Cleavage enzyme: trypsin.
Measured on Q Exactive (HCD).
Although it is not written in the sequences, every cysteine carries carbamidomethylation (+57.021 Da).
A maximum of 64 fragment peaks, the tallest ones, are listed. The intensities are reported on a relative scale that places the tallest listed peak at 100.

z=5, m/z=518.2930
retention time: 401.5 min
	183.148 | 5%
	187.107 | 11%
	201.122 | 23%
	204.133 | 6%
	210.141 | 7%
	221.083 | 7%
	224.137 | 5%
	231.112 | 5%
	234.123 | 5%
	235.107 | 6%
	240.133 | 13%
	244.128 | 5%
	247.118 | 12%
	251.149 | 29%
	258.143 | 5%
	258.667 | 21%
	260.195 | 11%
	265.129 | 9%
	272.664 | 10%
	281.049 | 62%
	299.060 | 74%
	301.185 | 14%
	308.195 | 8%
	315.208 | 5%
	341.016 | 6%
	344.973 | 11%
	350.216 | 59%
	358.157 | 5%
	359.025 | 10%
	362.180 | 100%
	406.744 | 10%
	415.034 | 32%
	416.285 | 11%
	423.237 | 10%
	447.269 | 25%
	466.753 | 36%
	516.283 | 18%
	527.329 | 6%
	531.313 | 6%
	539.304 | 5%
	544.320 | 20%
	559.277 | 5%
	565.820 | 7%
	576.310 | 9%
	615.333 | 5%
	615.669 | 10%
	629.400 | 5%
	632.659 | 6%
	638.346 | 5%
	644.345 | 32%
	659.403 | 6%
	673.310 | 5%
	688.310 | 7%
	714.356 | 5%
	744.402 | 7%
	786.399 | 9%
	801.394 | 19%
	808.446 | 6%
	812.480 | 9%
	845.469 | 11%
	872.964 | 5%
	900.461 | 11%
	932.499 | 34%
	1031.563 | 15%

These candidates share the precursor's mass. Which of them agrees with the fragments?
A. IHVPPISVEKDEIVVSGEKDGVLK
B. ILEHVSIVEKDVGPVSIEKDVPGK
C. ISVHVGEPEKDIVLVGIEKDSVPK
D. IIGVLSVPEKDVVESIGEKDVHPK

Option A. b and y ions matched in the spectrum: 23 for A, 5 for B, 3 for C and 0 for D.

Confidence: very strong
Fragment matches:
- y2, 260.195
- y4, 416.285
- y5, 531.313
- y6, 659.403
- y8, 845.469
- y8²⁺, 423.237
- y9, 932.499
- y9²⁺, 466.753
- y10, 1031.563
- y10²⁺, 516.283
- y11²⁺, 565.820
- y14²⁺, 744.402
- y15²⁺, 808.446
- y15³⁺, 539.304
- y16²⁺, 872.964
- y17³⁺, 615.333
- y18³⁺, 644.345
- b2, 251.149
- b3, 350.216
- b4, 447.269
- b4²⁺, 224.137
- b5, 544.320
- b5²⁺, 272.664
- int VSG, 244.128
- int PPI, 308.195
- int DEI, 358.157
- y17³⁺ 13C, 615.669